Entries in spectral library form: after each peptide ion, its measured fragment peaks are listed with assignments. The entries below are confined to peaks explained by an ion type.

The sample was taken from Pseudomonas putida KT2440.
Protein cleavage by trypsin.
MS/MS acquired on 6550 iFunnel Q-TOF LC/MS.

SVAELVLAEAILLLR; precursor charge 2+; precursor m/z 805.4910
72.080 25 imm V
86.096 17 imm L/I
159.114 18 a2
175.119 62 y1
187.109 27 b2
288.203 37 y2
300.154 10 int. VAE
314.169 20 int. AEL
369.176 35 b4-H2O
387.187 58 b4
401.286 32 y3
413.239 19 int. VAEL
482.257 33 b5-H2O
500.271 38 b5
514.371 27 y4
581.328 53 b6-H2O
599.340 44 b6
627.451 25 y5
698.492 23 y6
712.426 23 b7
783.463 27 b8
827.535 46 y7
898.569 52 y8
912.514 9 b9
1011.655 100 y9
1110.724 44 y10
1209.713 9 b12
1223.803 21 y11
1352.837 10 y12
Match confidence: confident, 99%

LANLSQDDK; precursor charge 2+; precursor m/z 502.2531
84.082 2 imm K-NH3
86.097 100 imm L/I
88.039 3 imm D
129.101 3 y1-H2O
147.114 5 y1
157.134 41 a2
185.129 84 b2
200.139 5 int. NL-CO
228.133 5 int. NL
262.141 12 y2
299.172 28 b3
359.116 2 int. QDD
377.165 4 y3
410.195 9 y7^2
412.255 8 b4
445.711 3 y8^2
446.149 2 int. SQDD
487.210 2 y4-H2O
488.203 2 y4-NH3
493.247 3 precursor-H2O^2
493.746 11 precursor-NH3^2
592.256 47 y5
687.334 1 y6-H2O
705.341 13 y6
802.357 2 y7-NH3
819.385 64 y7
873.400 2 y8-NH3
890.421 19 y8
Match confidence: confident, 99%